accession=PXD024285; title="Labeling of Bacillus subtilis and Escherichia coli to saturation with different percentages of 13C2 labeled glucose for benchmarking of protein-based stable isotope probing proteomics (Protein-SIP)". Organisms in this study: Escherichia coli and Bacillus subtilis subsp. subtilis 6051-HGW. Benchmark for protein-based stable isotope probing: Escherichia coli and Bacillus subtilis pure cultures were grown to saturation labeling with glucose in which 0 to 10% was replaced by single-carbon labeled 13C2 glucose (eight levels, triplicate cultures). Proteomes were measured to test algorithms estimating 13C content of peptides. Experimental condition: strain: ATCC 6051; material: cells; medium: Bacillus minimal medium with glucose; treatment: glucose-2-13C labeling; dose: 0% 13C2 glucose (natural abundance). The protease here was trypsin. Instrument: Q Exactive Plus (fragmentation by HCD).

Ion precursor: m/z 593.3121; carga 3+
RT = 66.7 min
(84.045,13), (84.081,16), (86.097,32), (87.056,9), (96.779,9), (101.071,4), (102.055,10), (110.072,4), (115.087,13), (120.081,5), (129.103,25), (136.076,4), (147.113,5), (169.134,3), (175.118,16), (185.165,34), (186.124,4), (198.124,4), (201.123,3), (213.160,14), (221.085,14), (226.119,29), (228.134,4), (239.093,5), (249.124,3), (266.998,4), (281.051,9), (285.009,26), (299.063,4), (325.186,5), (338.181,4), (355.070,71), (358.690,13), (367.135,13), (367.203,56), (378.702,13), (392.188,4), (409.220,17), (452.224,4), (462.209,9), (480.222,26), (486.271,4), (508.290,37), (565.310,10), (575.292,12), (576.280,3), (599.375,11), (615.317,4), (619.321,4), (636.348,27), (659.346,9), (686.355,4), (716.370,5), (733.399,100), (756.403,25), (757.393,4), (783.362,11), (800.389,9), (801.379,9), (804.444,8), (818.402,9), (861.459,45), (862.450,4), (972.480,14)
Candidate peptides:
#1 EFKVEANVGAPQVAYR	very strong
Modifications: none
Molecular formula: C80H124N22O24
Share of listed intensity explained: 52%
Bond coverage: 9 of 15
Protein's organism: Bacillus subtilis
Peaks accounted for:
(84.045,13) (imm(E-18)), (84.081,16) (imm(K-17)), (86.097,32) (n/a), (87.056,9) (imm(N)), (96.779,9) (n/a), (101.071,4) (imm(Q)), (102.055,10) (a1), (110.072,4) (n/a), (115.087,13) (n/a), (120.081,5) (imm(F)), (129.103,25) (n/a), (136.076,4) (imm(Y)), (147.113,5) (n/a), (169.134,3) (n/a), (175.118,16) (y1), (185.165,34) (n/a), (186.124,4) (n/a), (198.124,4) (int PQ-28), (201.123,3) (n/a), (213.160,14) (n/a), (221.085,14) (n/a), (226.119,29) (int PQ), (228.134,4) (int QV), (239.093,5) (n/a), (249.124,3) (a2), (266.998,4) (n/a), (281.051,9) (n/a), (285.009,26) (n/a), (299.063,4) (n/a), (325.186,5) (int PQV), (338.181,4) (y2), (355.070,71) (n/a), (358.690,13) (y6-17^2), (367.135,13) (n/a), (367.203,56) (y6^2), (378.702,13) (n/a), (392.188,4) (y3-17), (409.220,17) (y3), (452.224,4) (n/a), (462.209,9) (n/a), (480.222,26) (n/a), (486.271,4) (b4-18), (508.290,37) (y4), (565.310,10) (n/a), (575.292,12) (n/a), (576.280,3) (n/a), (599.375,11) (n/a), (615.317,4) (b5-18), (619.321,4) (y5-17), (636.348,27) (y5), (659.346,9) (n/a), (686.355,4) (b6-18), (716.370,5) (y6-17), (733.399,100) (y6), (756.403,25) (n/a), (757.393,4) (n/a), (783.362,11) (n/a), (800.389,9) (b7-18), (801.379,9) (b7-17), (804.444,8) (y7), (818.402,9) (b7), (861.459,45) (y8), (862.450,4) (n/a), (972.480,14) (n/a)